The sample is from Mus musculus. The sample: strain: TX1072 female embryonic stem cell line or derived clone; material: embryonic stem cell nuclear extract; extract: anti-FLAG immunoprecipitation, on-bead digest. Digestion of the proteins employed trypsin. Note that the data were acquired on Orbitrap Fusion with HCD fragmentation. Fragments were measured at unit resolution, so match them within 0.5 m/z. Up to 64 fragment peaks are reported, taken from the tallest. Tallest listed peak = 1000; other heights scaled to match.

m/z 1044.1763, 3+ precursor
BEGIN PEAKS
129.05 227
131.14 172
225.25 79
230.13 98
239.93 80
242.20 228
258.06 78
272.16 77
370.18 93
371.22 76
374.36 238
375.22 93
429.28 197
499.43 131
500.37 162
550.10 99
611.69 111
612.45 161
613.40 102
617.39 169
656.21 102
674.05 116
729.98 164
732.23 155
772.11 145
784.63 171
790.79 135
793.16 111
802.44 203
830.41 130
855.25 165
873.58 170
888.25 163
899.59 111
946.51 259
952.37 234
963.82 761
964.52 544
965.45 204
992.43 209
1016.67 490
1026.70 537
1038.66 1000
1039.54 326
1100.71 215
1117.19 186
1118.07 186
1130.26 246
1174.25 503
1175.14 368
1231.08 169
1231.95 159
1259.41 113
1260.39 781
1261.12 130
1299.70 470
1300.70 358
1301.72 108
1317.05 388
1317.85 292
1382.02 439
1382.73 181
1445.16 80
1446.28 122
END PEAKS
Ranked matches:
* LQKELGDIQ[Deamidated]GHSRPVNEEPEPSEADAAGR (strong, 85%)
* LQKELGDIQGHSRPVN[Deamidated]EEPEPSEADAAGR (very weak, 5%)
The doubt is over which residue is modified.
Explained intensity: 43%
Cleavages seen: 11 of 28
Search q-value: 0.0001
Precursor neutral mass: 3129.507 Da
Residues whose order the peaks leave open: L1-Q2, G6-D7, I8-Q9, G10-V15, N16-E17, P19-E20, P21-D25, A26-R29
Ion assignments, assuming the first: 1038.66 prec-H2O+++; 1260.39 y24++; 963.82 y27+++; 1026.70 b9; 1174.25 y22++; 1016.67 b18++; 1317.05 y25++; 374.36 y4; 952.37 b17++; 242.20 b2; 784.63 b7; 873.58 y9; 612.45 b5; 772.11 b14-H2O++; 499.43 b4; 830.41 b15++; 370.18 b3; 1445.16 y27++; 225.25 b2-NH3